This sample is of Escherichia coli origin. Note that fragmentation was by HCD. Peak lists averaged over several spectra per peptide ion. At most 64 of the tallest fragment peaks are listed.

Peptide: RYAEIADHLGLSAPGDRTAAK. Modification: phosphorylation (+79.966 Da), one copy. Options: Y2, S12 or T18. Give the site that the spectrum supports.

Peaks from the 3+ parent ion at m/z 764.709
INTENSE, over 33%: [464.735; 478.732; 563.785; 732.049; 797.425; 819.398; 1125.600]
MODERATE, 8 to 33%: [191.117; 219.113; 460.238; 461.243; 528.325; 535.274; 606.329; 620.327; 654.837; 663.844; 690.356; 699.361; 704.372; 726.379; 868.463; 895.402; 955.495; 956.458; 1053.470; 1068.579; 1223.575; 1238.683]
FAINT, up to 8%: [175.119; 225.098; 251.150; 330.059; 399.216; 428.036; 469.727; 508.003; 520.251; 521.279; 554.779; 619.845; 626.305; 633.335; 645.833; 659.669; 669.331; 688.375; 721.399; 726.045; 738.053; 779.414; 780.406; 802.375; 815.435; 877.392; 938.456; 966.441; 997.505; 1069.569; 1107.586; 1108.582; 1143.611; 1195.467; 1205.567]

The modification lies on T18, hence RYAEIADHLGLSAPGDRT(+79.97)AAK. When tested against b12^2+ at 663.844, b13^2+ at 699.361 and y8 at 895.402, the placement at T18 holds and the placement at S12 does not. The assignment to T18 agrees with b12^2+ at 663.844, b7 at 819.398 and y8 at 895.402, while the assignment to Y2 does not.

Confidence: secure, 99%
Annotation: [(251.150, "internal HL"), (399.216, "y8-98^2+"), (469.727, "b8-18^2+"), (478.732, "b8^2+"), (520.251, "b4"), (528.325, "y5-98"), (535.274, "b9^2+"), (554.779, "b10-18^2+"), (563.785, "b10^2+"), (619.845, "y13-98^2+"), (620.327, "b11^2+"), (626.305, "y5"), (633.335, "b5"), (654.837, "b12-18^2+"), (663.844, "b12^2+"), (688.375, "y14-98^2+"), (690.356, "b13-18^2+"), (699.361, "b13^2+"), (704.372, "b6"), (732.049, "p-98^3+"), (797.425, "y8-98"), (802.375, "b7-17"), (819.398, "b7"), (868.463, "y9-98"), (877.392, "y8-18"), (895.402, "y8"), (938.456, "b8-18"), (955.495, "y10-98"), (956.458, "b8"), (966.441, "y9"), (1053.470, "y10"), (1068.579, "y11-98"), (1069.569, "y11-98 isotope"), (1125.600, "y12-98"), (1205.567, "y12-18"), (1223.575, "y12"), (1238.683, "y13-98")]